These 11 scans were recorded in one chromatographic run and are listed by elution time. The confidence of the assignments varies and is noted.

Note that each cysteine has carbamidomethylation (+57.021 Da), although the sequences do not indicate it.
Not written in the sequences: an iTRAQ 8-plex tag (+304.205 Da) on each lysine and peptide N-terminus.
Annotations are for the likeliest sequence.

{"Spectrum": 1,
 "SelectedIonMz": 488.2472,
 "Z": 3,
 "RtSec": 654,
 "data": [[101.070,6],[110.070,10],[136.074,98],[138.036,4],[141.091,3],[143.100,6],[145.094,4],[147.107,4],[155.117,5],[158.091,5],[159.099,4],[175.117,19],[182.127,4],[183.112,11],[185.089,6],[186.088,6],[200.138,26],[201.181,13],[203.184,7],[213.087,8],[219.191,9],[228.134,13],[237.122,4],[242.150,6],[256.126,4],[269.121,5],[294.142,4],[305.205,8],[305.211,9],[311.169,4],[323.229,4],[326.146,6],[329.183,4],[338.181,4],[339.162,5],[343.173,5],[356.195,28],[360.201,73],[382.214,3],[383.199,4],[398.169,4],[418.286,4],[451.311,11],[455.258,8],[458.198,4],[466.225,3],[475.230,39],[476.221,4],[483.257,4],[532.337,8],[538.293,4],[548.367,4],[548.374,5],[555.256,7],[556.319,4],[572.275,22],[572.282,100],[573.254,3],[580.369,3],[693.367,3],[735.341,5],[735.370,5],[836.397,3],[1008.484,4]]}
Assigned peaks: -
Rank 1: no confident match

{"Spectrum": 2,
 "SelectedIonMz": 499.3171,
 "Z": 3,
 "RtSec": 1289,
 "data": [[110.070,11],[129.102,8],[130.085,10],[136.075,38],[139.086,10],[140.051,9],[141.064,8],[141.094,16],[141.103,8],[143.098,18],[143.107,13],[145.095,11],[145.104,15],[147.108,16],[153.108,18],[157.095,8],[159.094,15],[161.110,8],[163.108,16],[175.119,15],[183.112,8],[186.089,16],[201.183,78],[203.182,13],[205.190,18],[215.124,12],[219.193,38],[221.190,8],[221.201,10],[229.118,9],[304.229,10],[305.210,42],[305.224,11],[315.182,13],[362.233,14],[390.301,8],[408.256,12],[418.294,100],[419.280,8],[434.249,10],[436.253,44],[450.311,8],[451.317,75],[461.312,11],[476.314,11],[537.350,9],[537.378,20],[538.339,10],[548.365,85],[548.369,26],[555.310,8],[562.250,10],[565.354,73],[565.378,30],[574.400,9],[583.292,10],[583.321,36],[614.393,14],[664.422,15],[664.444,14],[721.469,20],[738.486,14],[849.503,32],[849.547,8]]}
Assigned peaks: 451.32 y1, 548.37 y2, 418.29 b1, 565.35 b2, 849.50 b5, 390.30 a1, 537.38 a2, 305.21 cleaved tag
Rank 1: LFIGNVPK [0.50] / LFVGQVPK [0.10] / something unlisted [0.40]

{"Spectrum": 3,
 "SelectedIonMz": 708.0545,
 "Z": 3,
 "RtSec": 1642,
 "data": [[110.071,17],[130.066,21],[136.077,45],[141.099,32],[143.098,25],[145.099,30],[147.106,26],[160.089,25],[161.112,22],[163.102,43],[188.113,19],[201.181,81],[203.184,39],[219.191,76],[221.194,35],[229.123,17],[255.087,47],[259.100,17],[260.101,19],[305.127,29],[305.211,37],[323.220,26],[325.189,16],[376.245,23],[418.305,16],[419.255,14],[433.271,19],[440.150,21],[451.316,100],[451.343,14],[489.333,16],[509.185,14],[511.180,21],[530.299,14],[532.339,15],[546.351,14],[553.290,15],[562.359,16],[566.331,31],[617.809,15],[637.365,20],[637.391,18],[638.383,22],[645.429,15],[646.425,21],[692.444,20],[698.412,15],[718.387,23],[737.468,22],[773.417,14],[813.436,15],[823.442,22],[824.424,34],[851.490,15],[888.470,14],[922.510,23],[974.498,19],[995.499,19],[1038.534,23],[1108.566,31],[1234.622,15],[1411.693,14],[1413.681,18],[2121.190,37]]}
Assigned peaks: -
Rank 1: none found

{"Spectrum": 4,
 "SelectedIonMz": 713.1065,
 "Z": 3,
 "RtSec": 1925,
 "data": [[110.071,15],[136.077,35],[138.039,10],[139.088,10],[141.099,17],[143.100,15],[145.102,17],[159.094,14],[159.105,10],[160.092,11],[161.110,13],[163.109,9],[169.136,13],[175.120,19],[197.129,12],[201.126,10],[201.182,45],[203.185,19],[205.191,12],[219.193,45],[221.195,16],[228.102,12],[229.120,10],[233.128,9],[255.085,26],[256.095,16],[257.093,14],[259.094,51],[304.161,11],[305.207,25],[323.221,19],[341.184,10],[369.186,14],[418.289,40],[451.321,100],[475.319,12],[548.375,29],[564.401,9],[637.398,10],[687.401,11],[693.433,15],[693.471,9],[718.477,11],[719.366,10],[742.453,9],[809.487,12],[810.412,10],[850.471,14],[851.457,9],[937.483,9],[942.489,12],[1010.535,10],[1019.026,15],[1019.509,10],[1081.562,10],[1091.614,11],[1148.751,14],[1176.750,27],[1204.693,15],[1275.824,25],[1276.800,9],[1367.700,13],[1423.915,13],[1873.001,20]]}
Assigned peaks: 451.32 y1, 548.38 y2, 323.22 y3²⁺, 475.32 b2, 1148.75 b5, 742.45 y4-H2O
Rank 1: AVLQKTQDPPK [0.45] / something unlisted [0.55]

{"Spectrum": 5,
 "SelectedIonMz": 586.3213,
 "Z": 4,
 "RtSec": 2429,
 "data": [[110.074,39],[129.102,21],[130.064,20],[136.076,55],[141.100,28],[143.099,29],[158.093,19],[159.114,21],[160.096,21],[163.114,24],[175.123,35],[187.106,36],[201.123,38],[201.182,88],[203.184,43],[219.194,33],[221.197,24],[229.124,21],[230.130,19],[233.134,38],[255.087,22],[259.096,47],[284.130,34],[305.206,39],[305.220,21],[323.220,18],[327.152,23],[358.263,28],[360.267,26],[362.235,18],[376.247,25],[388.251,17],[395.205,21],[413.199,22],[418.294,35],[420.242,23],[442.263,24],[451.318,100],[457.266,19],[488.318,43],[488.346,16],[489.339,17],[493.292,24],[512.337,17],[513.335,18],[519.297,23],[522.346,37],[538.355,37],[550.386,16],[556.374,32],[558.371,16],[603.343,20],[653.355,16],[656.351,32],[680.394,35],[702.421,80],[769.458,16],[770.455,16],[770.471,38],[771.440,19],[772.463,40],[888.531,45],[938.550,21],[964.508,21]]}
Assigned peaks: 451.32 y1, 522.35 y2, 493.29 b2, 964.51 b6
Rank 1: TSIEDNLDDVEATLAK [0.40] / something unlisted [0.60]

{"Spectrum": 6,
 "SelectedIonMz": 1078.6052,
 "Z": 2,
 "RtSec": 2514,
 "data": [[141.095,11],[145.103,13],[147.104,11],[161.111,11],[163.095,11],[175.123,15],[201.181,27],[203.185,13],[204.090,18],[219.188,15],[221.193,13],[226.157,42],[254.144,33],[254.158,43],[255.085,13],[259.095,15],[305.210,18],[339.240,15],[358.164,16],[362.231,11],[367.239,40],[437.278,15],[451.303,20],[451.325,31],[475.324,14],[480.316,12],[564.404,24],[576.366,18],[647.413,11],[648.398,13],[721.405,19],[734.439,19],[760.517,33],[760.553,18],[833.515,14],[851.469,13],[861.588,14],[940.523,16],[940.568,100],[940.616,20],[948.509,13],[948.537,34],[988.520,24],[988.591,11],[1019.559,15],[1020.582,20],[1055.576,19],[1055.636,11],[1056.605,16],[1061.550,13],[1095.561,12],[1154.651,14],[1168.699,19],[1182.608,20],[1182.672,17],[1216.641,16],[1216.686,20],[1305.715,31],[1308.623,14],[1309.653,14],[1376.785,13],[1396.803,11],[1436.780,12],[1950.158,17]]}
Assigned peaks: -
Rank 1: not identified

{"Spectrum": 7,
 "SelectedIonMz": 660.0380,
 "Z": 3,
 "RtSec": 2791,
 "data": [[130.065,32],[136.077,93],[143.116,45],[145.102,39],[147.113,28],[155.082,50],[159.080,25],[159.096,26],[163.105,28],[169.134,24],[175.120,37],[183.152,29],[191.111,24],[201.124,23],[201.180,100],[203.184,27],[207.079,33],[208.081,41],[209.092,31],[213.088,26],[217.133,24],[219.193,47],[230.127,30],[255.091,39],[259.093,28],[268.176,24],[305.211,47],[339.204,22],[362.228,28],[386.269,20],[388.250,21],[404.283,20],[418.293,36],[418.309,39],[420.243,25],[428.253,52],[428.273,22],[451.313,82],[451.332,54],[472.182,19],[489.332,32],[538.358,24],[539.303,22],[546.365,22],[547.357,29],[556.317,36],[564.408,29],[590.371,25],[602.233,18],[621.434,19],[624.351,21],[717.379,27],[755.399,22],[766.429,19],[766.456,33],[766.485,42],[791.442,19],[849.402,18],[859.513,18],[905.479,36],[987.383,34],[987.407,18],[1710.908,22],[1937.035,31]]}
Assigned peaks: -
Rank 1: unassigned

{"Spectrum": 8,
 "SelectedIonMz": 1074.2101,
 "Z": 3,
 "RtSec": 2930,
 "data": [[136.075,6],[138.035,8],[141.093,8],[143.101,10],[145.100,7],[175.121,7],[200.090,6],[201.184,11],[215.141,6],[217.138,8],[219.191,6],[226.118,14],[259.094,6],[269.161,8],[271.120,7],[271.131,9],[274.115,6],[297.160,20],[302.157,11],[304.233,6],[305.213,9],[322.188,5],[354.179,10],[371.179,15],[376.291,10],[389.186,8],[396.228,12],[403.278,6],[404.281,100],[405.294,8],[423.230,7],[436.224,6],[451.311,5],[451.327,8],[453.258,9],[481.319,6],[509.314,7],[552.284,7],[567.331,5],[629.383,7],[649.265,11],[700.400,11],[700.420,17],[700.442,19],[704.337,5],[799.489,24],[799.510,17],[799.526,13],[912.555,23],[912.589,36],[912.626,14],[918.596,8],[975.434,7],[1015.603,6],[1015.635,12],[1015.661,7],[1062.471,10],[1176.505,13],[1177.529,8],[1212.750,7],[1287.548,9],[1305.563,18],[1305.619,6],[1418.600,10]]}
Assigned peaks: -
Rank 1: unidentified

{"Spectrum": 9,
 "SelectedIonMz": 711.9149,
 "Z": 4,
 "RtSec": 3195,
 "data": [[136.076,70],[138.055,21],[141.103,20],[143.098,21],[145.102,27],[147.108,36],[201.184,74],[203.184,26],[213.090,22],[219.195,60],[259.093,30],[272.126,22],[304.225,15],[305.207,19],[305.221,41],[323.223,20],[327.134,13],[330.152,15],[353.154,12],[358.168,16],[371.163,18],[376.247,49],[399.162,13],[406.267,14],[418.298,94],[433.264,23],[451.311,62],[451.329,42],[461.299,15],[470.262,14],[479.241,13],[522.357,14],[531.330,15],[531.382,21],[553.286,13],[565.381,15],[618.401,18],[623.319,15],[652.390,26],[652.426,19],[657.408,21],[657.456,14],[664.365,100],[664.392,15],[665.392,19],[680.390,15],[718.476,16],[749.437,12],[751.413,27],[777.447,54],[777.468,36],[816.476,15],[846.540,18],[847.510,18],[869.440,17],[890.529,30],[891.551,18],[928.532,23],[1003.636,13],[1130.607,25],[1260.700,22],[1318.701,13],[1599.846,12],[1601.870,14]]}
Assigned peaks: -
Rank 1: unknown

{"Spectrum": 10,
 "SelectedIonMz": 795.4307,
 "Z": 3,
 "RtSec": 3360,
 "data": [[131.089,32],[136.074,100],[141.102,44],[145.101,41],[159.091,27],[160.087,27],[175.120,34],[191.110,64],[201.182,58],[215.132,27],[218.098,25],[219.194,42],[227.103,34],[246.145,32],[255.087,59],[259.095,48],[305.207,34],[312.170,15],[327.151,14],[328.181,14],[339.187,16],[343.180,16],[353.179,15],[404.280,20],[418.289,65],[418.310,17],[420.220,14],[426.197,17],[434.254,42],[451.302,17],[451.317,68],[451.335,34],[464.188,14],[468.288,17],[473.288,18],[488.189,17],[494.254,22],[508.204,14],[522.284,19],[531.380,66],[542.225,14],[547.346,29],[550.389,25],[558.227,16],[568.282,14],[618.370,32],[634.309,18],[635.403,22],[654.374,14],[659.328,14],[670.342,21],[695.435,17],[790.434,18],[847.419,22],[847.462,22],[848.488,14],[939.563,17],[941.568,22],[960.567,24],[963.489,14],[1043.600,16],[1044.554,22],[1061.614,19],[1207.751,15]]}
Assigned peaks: -
Rank 1: none found

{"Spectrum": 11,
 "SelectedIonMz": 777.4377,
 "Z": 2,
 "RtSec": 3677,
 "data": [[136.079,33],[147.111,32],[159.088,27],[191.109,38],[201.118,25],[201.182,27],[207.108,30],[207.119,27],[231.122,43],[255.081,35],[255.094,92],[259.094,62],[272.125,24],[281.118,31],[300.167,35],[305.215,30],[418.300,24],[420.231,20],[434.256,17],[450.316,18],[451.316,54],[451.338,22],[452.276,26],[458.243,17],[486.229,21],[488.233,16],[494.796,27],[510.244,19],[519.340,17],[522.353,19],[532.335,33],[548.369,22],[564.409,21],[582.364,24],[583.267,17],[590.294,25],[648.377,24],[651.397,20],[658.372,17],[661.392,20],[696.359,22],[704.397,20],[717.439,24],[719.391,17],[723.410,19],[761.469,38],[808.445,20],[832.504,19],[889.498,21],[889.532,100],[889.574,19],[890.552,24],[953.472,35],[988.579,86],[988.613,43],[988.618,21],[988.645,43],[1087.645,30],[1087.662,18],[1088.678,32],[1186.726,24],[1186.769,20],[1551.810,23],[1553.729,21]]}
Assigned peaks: -
Rank 1: unknown

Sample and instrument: Species: Arachis hypogaea. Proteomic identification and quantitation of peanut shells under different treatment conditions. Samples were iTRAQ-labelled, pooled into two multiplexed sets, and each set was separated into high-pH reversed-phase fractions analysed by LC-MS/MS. The sample: run type: fraction series; material: shell; extract: high-pH reversed-phase peptide fraction; itraq channels: mixed treatment conditions. Peptides were produced with trypsin as the protease. Instrument = TripleTOF 5600.